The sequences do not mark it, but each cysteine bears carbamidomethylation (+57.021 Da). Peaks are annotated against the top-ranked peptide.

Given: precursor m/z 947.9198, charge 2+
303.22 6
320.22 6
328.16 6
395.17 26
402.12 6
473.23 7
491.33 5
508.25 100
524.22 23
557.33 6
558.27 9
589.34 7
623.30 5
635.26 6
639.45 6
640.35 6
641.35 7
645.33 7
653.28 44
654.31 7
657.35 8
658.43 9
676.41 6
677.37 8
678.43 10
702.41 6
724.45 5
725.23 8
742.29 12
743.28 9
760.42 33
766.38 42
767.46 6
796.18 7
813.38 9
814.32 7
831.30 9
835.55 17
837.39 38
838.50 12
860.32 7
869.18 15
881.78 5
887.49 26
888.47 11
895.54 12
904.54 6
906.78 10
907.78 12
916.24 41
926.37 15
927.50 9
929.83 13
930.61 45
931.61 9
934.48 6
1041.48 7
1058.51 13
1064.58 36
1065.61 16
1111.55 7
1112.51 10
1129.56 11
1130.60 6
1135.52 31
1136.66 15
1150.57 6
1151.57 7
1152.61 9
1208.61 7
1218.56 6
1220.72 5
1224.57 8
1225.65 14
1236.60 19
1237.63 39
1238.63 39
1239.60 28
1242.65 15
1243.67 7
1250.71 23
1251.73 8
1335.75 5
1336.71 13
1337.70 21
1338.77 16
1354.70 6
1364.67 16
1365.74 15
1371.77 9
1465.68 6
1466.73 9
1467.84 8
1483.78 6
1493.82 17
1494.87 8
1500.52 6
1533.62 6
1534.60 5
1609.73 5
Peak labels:
* 395.17 = y3
* 524.22 = y4
* 653.28 = y5
* 766.38 = y6
* 837.39 = y7
* 1064.58 = y9
* 1135.52 = y10
* 1250.71 = y11
* 1364.67 = y12
* 1493.82 = y13
* 869.18 = y16++
* 402.12 = b5
* 645.33 = b7
* 760.42 = b8
* 831.30 = b9
* 1058.51 = b11
* 1129.56 = b12
* 1242.65 = b13
* 1371.77 = b14
* 635.26 = y5-H2O
* 934.48 = y8-NH3
* 742.29 = b8-H2O
* 813.38 = b9-H2O
* 926.37 = b10-H2O
* 1041.48 = b11-NH3
* 1111.55 = b12-H2O
* 1112.51 = b12-NH3
* 1224.57 = b13-H2O
* 1225.65 = b13-NH3
* 1354.70 = b14-NH3
* 1483.78 = b15-NH3
* 654.31 = y5 13C
* 767.46 = y6 13C
* 838.50 = y7 13C
* 927.50 = b10-H2O 13C
* 1065.61 = y9 13C
* 1130.60 = b12 13C
* 1136.66 = y10 13C
* 1243.67 = b13 13C
* 1251.73 = y11 13C
* 1365.74 = y12 13C
* 1494.87 = y13 13C
Proposed peptides:
* ASGADENDALNALEETM(+15.99)K	near certain, 99%
Intensity explained: 46%; Cleavages seen: 11 of 17; Termini: one end was not made by the enzyme; Order not shown by the fragments: A1-S2, G3-D5, L10-N11, T16-K18

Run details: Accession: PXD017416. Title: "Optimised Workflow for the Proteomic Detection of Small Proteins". Sample species: Bacillus subtilis subsp. subtilis str. 168. Recorded for this sample: strain: 168 trp+; material: cells (intracellular proteins); extract: Lys-C digest; method: LTQ Orbitrap Elite, CID. Peptides were fragmented with CID. Fragment masses are of low resolution, good to about 0.5 m/z.